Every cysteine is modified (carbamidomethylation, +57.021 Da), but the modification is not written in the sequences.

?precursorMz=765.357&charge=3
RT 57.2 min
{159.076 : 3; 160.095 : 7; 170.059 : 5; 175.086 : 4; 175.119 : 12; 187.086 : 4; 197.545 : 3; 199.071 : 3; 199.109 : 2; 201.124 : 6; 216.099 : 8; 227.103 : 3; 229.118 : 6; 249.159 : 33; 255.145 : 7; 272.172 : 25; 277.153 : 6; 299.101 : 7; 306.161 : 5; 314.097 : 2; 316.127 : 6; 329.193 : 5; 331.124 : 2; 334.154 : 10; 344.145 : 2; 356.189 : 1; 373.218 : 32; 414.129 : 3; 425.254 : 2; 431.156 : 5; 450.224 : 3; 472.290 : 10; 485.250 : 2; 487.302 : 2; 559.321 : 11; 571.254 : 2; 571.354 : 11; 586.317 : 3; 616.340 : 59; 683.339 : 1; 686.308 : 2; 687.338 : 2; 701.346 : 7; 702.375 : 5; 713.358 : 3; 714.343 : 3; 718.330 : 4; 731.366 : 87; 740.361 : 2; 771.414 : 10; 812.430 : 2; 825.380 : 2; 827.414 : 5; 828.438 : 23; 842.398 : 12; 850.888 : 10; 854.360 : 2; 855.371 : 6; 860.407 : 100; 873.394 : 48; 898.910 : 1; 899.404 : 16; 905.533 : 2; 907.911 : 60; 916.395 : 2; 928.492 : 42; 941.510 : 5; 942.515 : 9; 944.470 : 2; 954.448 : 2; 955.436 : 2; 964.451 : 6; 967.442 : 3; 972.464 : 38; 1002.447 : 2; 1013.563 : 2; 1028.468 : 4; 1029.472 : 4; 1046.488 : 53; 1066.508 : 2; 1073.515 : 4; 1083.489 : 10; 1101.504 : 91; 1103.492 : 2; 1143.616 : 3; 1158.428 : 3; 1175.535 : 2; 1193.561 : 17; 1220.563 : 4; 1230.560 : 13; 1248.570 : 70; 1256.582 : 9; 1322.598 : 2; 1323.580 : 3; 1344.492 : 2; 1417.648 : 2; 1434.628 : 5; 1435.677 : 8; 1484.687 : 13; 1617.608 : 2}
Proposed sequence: KGTLGEDGDVEFWEDGSVTPR (confidence 99%)
Elemental formula: C99H148N26O37
Monoisotopic mass: 2293.0499 Da
Intensity explained: 67%
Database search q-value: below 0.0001
Species: Sordaria macrospora
Fragment ions: [(860.407, "y8"), (1101.504, "b11"), (731.366, "y7"), (1248.570, "b12"), (616.340, "y6"), (1046.488, "y9"), (873.394, "b9"), (972.464, "b10"), (373.218, "y3"), (272.172, "y2"), (1193.561, "y10"), (1230.560, "b12-H2O"), (842.398, "y8-H2O"), (175.119, "y1"), (559.321, "y5"), (472.290, "y4"), (334.154, "internal FW"), (1083.489, "y20^2"), (701.346, "b7"), (255.145, "y2-NH3"), (229.118, "internal VE"), (316.127, "internal WE"), (201.124, "internal VT"), (306.161, "internal FW-CO"), (431.156, "internal WED"), (1029.472, "y9-NH3"), (1073.515, "a11"), (1028.468, "y9-H2O"), (586.317, "b6"), (159.076, "internal GT"), (713.358, "y7-H2O"), (714.343, "y7-NH3"), (955.436, "b10-NH3"), (954.448, "b10-H2O"), (1175.535, "y10-H2O"), (944.470, "a10"), (1322.598, "y11"), (740.361, "b8-H2O"), (344.145, "internal DVE"), (199.109, "internal TP"), (356.189, "y3-NH3"), (683.339, "b7-H2O")]
Probably co-isolated: SQDCPPKDDDWLVEDDTLPEMPAGAKK (4+, m/z 765.10): b2 216.099, b3 331.124, y6 571.354, y9 928.492, b10 1158.428

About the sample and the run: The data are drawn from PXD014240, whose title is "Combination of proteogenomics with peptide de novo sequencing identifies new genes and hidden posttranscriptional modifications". Source organism: Sordaria macrospora. Recorded for this sample: strain: R19027 (wild type); genotype: wild type; genome: PRJNA391581; material: mycelium; time: 7 days; medium: BMM liquid medium; method: trypsin digestion, pH 8. Peptides were generated by digestion with trypsin.